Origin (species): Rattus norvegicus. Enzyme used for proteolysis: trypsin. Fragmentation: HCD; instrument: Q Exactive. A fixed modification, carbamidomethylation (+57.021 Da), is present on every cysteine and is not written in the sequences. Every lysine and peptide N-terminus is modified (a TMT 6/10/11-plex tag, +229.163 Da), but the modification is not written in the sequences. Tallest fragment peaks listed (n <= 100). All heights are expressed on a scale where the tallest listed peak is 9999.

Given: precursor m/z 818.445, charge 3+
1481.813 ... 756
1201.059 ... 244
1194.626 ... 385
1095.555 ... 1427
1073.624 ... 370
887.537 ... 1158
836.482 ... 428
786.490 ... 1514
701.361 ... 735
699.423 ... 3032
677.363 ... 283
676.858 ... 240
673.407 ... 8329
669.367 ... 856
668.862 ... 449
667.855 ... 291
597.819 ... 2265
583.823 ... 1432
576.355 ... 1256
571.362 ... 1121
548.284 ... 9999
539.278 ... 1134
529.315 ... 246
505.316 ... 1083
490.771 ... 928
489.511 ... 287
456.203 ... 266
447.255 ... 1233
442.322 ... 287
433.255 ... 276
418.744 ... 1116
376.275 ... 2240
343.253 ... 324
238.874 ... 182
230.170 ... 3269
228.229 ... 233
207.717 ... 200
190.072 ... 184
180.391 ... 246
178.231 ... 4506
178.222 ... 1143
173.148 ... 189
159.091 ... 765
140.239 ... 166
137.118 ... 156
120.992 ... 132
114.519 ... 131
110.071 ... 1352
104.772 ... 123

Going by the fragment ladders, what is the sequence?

The uncharged mass of the precursor at m/z 818.445 (3+) is 2452.313 Da.

Reading from the C-terminal end, the y series starts at water plus a proton (19.018):
y1 376.275: +357.257 = K(+229.16)
y2 505.316: +129.041 = E
y3 576.355: +71.039 = A
y4 673.407: +97.052 = P
y5 786.490: +113.083 = L/I
y6 887.537: +101.047 = T
y7 1073.624: +186.087 = W
Subtracting the last y ion from MH+: 1379.70 = a stretch of undetermined residues

b fragments, read from the N-terminus, starting with one proton (1.007):
b1 343.253: +342.246 = L/I with the terminal +229.16
b2 442.322: +99.069 = V
b3 571.362: +129.040 = E
b4 699.423: +128.061 = Q
b5 836.482: +137.059 = H
b? 1095.555: +259.073 = a stretch of undetermined residues
b? 1194.626: +99.071 = V

Joining the ladders at b 1194.626 and y 1073.624: 186.08 = W

Putting the steps together: LVEQH[gap 259.073]VWWTLPAEK. This is not a full sequence. L is written for L/I.

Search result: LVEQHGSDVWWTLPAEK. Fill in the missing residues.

The gap of 259.073 is GSD, calculated 259.080.
Peptide mass: 2452.316 Da (calculated).

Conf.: 0.99
Labelled peaks:
  376.275 y1
  505.316 y2
  576.355 y3
  673.407 y4
  786.490 y5
  887.537 y6
  1073.624 y7
  343.253 b1
  442.322 b2
  571.362 b3
  699.423 b4
  836.482 b5
  418.744 b5²⁺
  447.255 b6²⁺
  490.771 b7²⁺
  1095.555 b8
  548.284 b8²⁺
  1194.626 b9
  597.819 b9²⁺
  539.278 b8-H2O²⁺
  110.071 Imm-H
  159.091 Imm-W
  230.170 whole tag